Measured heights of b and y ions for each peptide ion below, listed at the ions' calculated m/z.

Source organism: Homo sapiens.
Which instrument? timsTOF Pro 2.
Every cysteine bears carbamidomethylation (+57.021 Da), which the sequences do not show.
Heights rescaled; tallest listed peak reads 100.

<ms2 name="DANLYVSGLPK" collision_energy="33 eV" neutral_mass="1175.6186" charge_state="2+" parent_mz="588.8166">
<mass_to_charge>244.17 301.11 357.25 414.20 414.27 501.30 577.26 600.37 676.33 763.43 820.38 876.52 990.56</mass_to_charge>
<rel_int>77 89 56 34 14 100 14 76 48 74 34 66 16</rel_int>
<annotation>"y2" "b3" "y3" "b4" "y4" "y5" "b5" "y6" "b6" "y7" "b8" "y8" "y9"</annotation>
</ms2>

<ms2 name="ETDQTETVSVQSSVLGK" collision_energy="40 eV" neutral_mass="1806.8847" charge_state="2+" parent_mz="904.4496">
<mass_to_charge>204.13 317.22 416.29 474.18 503.32 575.23 590.35 704.27 718.41 805.32 817.48 904.39 904.51 1003.58 1090.49 1104.63 1233.67</mass_to_charge>
<rel_int>100 87 52 61 75 30 32 15 80 38 82 58 94 69 14 35 61</rel_int>
<annotation>"y2" "y3" "y4" "b4" "y5" "b5" "y6" "b6" "y7" "b7" "y8" "b8" "y9" "y10" "b10" "y11" "y12"</annotation>
</ms2>

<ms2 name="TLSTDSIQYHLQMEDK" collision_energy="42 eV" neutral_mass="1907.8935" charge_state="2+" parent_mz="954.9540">
<mass_to_charge>215.14 391.18 518.25 522.22 605.28 650.28 763.37 846.42 900.42</mass_to_charge>
<rel_int>97 97 53 55 26 34 82 100 87</rel_int>
<annotation>"b2" "y3" "b5" "y4" "b6" "y5" "y6" "b8" "y7"</annotation>
</ms2>

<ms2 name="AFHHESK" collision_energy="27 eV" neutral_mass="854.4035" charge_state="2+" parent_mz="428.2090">
<mass_to_charge>234.14 356.17 363.19 493.23 500.25 622.27 637.31 709.31 784.37</mass_to_charge>
<rel_int>67 68 14 33 97 14 100 32 15</rel_int>
<annotation>"y2" "b3" "y3" "b4" "y4" "b5" "y5" "b6" "y6"</annotation>
</ms2>

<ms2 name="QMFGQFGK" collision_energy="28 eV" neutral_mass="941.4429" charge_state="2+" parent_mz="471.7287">
<mass_to_charge>260.11 351.20 407.17 464.20 479.26 536.28 683.35 814.39</mass_to_charge>
<rel_int>27 92 39 24 26 100 48 24</rel_int>
<annotation>"b2" "y3" "b3" "b4" "y4" "y5" "y6" "y7"</annotation>
</ms2>

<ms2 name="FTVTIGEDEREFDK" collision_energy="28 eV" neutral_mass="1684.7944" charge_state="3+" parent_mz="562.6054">
<mass_to_charge>249.12 262.14 409.21 469.71 562.75 619.29 639.30 669.81 694.35 719.35 769.87 770.35 823.39 938.42 1124.49 1237.57</mass_to_charge>
<rel_int>30 25 6 28 44 38 37 66 13 100 33 31 12 6 30 22</rel_int>
<annotation>"b2" "y2" "y3" "y7++" "y9++" "y10++" "b11++" "y11++" "y5" "y12++" "y13++" "b13++" "y6" "y7" "y9" "y10"</annotation>
</ms2>

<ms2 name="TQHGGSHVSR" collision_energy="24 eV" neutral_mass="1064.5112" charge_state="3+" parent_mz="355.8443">
<mass_to_charge>249.64 262.15 321.67 350.18 361.22 418.71 498.28 585.31 642.33 699.35</mass_to_charge>
<rel_int>38 72 100 90 90 87 39 45 54 49</rel_int>
<annotation>"y4++" "y2" "y6++" "y7++" "y3" "y8++" "y4" "y5" "y6" "y7"</annotation>
</ms2>